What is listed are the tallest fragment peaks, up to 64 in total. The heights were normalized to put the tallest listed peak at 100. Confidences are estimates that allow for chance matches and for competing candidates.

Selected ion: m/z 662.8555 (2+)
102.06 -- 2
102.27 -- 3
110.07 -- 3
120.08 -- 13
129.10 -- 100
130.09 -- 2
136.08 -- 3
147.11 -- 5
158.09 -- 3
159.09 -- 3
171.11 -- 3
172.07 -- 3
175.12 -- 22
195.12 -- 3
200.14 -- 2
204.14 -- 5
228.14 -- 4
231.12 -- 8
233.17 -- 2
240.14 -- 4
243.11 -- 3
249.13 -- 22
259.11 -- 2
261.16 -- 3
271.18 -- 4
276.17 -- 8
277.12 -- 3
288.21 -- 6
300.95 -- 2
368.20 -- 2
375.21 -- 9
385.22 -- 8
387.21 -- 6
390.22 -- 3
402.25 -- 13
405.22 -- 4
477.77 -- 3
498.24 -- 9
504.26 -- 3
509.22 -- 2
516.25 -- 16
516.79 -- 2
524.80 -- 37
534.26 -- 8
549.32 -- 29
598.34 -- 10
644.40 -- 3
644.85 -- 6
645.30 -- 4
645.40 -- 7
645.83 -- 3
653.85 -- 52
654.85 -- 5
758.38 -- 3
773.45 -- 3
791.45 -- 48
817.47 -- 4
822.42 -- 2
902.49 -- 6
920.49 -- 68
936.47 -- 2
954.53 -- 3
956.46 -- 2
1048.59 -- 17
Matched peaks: y1 +R 175.12 | y2 +L 288.21 | y3 +N 402.25 | y4 +F 549.32 | y6 +EL 791.45 | y7 +E 920.49 | y8 +K 1048.59 | y8 2+ 524.80 | y9 2+ +F 598.34 | b2 +EF 277.12 | b3 +K 405.22 | b4 +E 534.26 | y1-NH3 158.09 | y2-NH3 271.18 | y3-NH3 385.22 | y6-H2O 773.45 | y7-H2O 902.49 | b2-H2O 259.11 | b3-H2O 387.21 | b4-H2O 516.25 | b5-H2O 645.30 | b6-H2O 758.38 | a1 102.06 | a2 249.13 | parent-H2O 2+ 653.85 | internal NL-CO 200.14 | internal NL 228.14 | internal LF-CO 233.17 | internal LF 261.16 | internal FK 276.17 | internal LFN 375.21 | imm(F) 120.08
Top candidate: EFKEELFNLR [0.99]
Modified residues: none; Chemical formula: C61H93N15O18; Calculated monoisotopic mass: 1323.6823 Da; Bond coverage: 8 of 9; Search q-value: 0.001; Precursor neutral mass: 1323.696 Da; Specificity: one end was not made by the enzyme

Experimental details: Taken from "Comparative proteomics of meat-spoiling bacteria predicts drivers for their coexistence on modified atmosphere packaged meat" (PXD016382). Experimental condition: material: bacterial cells; medium: meat simulation medium; time: exponential growth phase. The proteins were cleaved with trypsin. These are HCD spectra acquired on Q Exactive HF-X.